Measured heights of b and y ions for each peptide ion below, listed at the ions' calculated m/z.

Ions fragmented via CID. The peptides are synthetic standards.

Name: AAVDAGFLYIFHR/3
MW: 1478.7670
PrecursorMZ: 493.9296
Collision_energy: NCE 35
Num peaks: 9
143.081 1 b2
242.150 3 b3
357.177 1 b4
428.214 1 b5
526.787 8 y8²⁺
562.306 9 y9²⁺
619.819 32 y10²⁺
669.354 100 y11²⁺
704.872 9 y12²⁺

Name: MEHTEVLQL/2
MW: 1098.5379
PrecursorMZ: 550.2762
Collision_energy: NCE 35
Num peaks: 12
260.160 9 y2
261.090 1 b2
373.245 8 y3
398.149 2 b3
420.700 11 b7²⁺
472.313 2 y4
484.756 100 y8²⁺
628.240 4 b5
727.308 20 b6
839.462 1 y7
840.392 29 b7
968.505 11 y8

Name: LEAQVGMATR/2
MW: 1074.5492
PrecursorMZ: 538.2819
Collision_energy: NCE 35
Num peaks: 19
175.119 7 y1
243.134 41 b2
276.167 11 y2
314.171 15 b3
347.204 21 y3
381.700 2 y7²⁺
417.219 16 y8²⁺
442.230 20 b4
478.244 17 y4
481.740 4 y9²⁺
535.266 3 y5
598.320 7 b6
634.334 59 y6
729.360 12 b7
762.393 26 y7
800.397 9 b8
833.430 100 y8
901.445 5 b9
962.472 4 y9

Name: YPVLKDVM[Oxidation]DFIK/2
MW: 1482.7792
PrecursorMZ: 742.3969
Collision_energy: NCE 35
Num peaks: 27
260.197 4 y2
261.123 12 b2
360.192 21 b3
407.265 23 y3
408.237 6 b7²⁺
442.215 4 y7²⁺
473.276 25 b4
506.263 6 y8²⁺
522.292 13 y4
539.268 4 b9²⁺
562.805 12 y9²⁺
601.371 27 b5
612.339 42 y10²⁺
660.865 100 y11²⁺
669.328 17 y5
716.398 17 b6
768.396 21 y6
815.466 8 b7
883.423 75 y7
962.502 6 b8
1011.518 62 y8
1077.529 40 b9
1124.602 56 y9
1223.670 21 y10
1224.597 27 b10
1320.723 4 y11
1337.681 33 b11

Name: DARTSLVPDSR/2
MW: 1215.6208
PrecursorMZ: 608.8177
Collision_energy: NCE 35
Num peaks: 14
262.151 75 y2
343.172 2 b3
474.231 5 y4
515.786 2 y9²⁺
551.304 62 y10²⁺
573.299 3 y5
644.336 2 b6
686.383 2 y6
743.405 9 b7
773.415 2 y7
840.457 24 b8
874.463 4 y8
955.484 100 b9
1042.516 2 b10

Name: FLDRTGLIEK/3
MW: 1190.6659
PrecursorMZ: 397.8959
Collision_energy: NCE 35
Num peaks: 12
147.113 2 y1
261.160 12 b2
276.155 1 y2
389.239 6 y3
408.751 4 y7²⁺
458.766 1 b8²⁺
466.264 100 y8²⁺
502.324 2 y4
522.806 50 y9²⁺
532.288 2 b4
559.345 1 y5
803.441 1 b7

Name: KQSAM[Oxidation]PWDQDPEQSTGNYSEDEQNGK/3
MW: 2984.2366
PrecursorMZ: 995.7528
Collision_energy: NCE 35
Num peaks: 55
318.177 3 y3
410.178 2 y7²⁺
415.230 2 b4
446.236 2 y4
480.716 3 b8²⁺
544.745 3 b9²⁺
562.265 25 b5
575.278 12 y5
592.247 2 y10²⁺
602.259 1 b10²⁺
620.757 2 y11²⁺
659.318 3 b6
671.281 1 y12²⁺
690.305 18 y6
714.797 8 y13²⁺
778.827 25 y14²⁺
819.348 12 y7
822.852 5 b14²⁺
843.348 2 y15²⁺
845.397 16 b7
873.375 18 b15²⁺
891.874 100 y16²⁺
901.886 8 b16²⁺
906.380 56 y8
949.388 27 y17²⁺
958.908 25 b17²⁺
960.424 34 b8
1013.417 7 y18²⁺
1040.439 26 b18²⁺
1069.443 24 y9
1070.931 14 y19²⁺
1083.955 11 b19²⁺
1088.483 13 b9
1148.477 12 b20²⁺
1163.970 6 y20²⁺
1183.486 15 y10
1203.510 75 b10
1205.990 15 b21²⁺
1212.497 86 y21²⁺
1240.508 42 y11
1270.511 8 b22²⁺
1286.014 9 y22²⁺
1300.563 5 b11
1321.533 4 y23²⁺
1334.541 8 b23²⁺
1341.555 17 y12
1365.049 3 y24²⁺
1391.562 7 b24²⁺
1420.073 3 b25²⁺
1428.587 21 y13
1429.605 22 b12
1556.646 2 y14
1557.664 9 b13
1644.696 1 b14
1782.741 4 y16

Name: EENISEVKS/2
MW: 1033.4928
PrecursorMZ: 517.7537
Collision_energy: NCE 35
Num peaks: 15
234.145 20 y2
259.092 4 b2
333.213 18 y3
373.135 2 b3
388.711 5 y7²⁺
453.232 4 y8²⁺
462.256 13 y4
465.232 7 b8²⁺
486.219 12 b4
549.288 100 y5
573.251 1 b5
662.372 6 y6
702.294 3 b6
776.415 10 y7
801.362 11 b7